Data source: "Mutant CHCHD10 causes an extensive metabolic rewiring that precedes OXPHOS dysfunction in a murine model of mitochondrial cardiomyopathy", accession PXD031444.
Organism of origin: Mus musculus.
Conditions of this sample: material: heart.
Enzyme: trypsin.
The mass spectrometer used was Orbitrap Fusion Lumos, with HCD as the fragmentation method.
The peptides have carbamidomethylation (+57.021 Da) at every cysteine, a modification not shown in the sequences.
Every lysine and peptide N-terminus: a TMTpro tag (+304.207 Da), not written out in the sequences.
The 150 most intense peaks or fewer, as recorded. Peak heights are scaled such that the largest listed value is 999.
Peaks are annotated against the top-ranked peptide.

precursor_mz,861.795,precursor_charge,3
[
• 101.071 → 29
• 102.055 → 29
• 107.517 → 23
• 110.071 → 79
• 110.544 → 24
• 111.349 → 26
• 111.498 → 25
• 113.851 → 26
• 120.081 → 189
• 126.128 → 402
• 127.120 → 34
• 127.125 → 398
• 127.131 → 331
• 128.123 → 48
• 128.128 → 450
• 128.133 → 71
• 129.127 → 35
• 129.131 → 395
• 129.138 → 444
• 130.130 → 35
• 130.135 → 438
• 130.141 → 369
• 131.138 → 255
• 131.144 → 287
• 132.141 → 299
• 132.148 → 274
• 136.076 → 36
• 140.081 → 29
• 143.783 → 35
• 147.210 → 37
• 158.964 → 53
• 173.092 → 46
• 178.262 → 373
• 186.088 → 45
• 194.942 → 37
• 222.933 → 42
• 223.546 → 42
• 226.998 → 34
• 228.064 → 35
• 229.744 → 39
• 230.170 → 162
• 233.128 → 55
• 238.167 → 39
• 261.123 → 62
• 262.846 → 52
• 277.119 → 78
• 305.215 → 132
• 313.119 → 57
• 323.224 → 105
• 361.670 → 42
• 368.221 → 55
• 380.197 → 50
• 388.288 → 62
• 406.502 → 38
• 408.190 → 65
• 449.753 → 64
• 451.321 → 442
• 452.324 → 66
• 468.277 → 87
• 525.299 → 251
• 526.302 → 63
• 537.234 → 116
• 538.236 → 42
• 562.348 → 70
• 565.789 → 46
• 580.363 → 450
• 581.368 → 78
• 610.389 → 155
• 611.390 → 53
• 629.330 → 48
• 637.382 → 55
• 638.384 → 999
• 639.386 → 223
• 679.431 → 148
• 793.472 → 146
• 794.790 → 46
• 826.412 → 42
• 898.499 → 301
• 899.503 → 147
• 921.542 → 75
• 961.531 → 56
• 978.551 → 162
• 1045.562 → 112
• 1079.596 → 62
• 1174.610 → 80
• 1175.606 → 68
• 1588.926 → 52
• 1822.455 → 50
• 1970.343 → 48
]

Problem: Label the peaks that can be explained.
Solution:
451.321	y(1)
580.363	y(2)
679.431	y(3)
793.472	y(4)
978.551	y(6)
1079.596	y(7)
468.277	b(1)
525.299	b(2)
638.384	b(3)
898.499	b(5)
1045.562	b(6)
1174.610	b(7)
562.348	y(2)-H2O
961.531	y(6)-NH3
610.389	a(3)
173.092	int AT
186.088	int GQ
233.128	int PY-CO
261.123	int PY
277.119	int FE
408.190	int PYF
537.234	int PYFE
101.071	Imm-Q
102.055	Imm-E
120.081	Imm-F
136.076	Imm-Y
305.215	tag ion
126.128	reporter
127.120	reporter
127.125	reporter
127.131	reporter
128.123	reporter
128.128	reporter
128.133	reporter
129.127	reporter
129.131	reporter
129.138	reporter
130.130	reporter
130.135	reporter
130.141	reporter
131.138	reporter
131.144	reporter
132.141	reporter
132.148	reporter
452.324	y(1) isotope
526.302	b(2) isotope
538.236	int PYFE isotope
581.368	y(2) isotope
611.390	a(3) isotope
639.386	b(3) isotope
899.503	b(5) isotope
1175.606	b(7) isotope

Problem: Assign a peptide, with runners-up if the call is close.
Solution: YGIPYFETSAATGQNVEK
Confidence: 0.99
Alternative assignments: n/a

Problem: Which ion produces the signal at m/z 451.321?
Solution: At m/z 451.321 the ion is y(1), which denotes the last residue (K), charge 1+.